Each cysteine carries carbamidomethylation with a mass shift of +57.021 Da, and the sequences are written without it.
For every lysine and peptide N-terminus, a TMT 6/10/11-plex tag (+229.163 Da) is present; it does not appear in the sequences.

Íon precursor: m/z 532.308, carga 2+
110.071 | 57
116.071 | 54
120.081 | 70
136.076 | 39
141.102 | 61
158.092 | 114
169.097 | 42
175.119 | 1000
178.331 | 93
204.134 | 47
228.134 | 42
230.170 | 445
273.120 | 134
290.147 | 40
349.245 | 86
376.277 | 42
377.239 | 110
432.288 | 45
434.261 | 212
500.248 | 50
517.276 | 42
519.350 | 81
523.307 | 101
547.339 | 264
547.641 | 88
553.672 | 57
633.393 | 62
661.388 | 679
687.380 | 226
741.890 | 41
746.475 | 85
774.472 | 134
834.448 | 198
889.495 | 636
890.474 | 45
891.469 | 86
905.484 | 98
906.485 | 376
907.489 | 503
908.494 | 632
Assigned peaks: 175.119 y1, 661.388 b4, 889.495 b6, 230.170 intact tag, 547.339 b3, 687.380 y6, 434.261 b2, 273.120 y2-NH3, 774.472 b5, 158.092 y1-NH3, 377.239 b1, 523.307 parent-H2O++, 349.245 a1, 746.475 a5, 519.350 a3, 120.081 immonium F, 633.393 a4, 500.248 y4-NH3, 228.134 internal-LN, 517.276 y4, 290.147 y2
Candidate: FGLNIDR - 99%
Modifications: only the fixed ones | Theoretical neutral mass: 1062.6025 Da | Share of listed intensity explained: 64% | Neutral mass: 1062.601 Da

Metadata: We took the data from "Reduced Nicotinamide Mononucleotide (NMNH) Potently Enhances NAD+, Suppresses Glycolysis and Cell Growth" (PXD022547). Derived from Homo sapiens. Sample conditions: material: cultured cells. Digestion of the proteins employed trypsin. Mass spectrometer Orbitrap Fusion Lumos, fragmentation HCD.